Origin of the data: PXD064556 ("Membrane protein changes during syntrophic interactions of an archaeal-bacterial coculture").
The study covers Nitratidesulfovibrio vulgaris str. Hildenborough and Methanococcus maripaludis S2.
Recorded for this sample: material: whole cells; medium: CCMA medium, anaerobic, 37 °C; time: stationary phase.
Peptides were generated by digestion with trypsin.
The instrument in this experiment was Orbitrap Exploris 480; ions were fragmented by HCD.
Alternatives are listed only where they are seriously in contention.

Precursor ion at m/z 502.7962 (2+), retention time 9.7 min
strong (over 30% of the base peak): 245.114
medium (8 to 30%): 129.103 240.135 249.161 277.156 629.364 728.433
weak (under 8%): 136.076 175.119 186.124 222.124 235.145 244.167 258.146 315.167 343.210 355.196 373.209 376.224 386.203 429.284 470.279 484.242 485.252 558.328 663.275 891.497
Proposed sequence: LYVAEGKPK (confidence 0.99)
Modifications: none
Chemical formula: C47H77N11O13
Calculated mass: 1003.5702 Da
Precursor error: +7.6 ppm
Explained intensity: 34%
Cleavages seen: 6 of 8
Source protein: CBS domain-containing protein (MMP1016, Q6LYH5)
Position in protein: 332-340
Protein's organism: Methanococcus maripaludis
Peak annotations: 129.10 is y1-H2O, 136.08 is Y immonium, 244.17 is y2, 249.16 is a2, 277.16 is b2, 315.17 is internal EGK, 376.22 is b3, 386.20 is internal AEGK, 429.28 is y4, 558.33 is y5, 629.36 is y6, 728.43 is y7, 891.50 is y8